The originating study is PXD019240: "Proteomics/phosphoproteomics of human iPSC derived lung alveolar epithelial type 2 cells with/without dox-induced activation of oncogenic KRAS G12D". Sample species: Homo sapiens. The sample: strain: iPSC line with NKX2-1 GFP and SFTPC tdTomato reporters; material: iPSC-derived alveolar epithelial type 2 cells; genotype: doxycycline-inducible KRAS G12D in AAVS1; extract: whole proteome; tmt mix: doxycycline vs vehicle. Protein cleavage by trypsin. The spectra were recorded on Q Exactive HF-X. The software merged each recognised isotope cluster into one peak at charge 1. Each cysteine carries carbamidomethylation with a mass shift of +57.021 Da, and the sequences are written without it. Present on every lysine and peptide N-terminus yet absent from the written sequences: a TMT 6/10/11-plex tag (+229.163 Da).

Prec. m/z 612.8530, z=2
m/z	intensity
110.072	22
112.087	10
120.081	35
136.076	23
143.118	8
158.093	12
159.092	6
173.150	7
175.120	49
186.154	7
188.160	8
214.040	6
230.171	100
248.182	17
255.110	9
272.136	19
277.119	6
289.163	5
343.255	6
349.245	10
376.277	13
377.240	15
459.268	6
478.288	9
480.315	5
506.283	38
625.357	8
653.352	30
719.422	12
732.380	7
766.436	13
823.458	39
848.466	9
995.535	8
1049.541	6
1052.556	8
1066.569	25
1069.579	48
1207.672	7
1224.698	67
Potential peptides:
- FEFLGINR | confident
Elemental formula: C55[13C]4H90N13[15N]O14 | Theoretical neutral mass: 1223.6865 Da | Cleavages seen: 7 of 7 | Protein's organism: Homo sapiens | Neutral mass: 1223.691 Da
Labelled peaks: y(1) +R at 175.12, y(2) +N at 289.16, y(4) +GI at 459.27, y(6) +FL at 719.42, y(7) +E at 848.47, b(1) +F at 377.24, b(2) +E at 506.28, b(3) +F at 653.35, b(4) +L at 766.44, b(5) +G at 823.46, y(1)-17 at 158.09, y(2)-17 at 272.14, a(1) at 349.25, a(2) at 478.29, a(3) at 625.36, prec at 1224.70, internal EF at 277.12, immonium R-17 at 112.09, immonium F at 120.08, tag ion at 230.17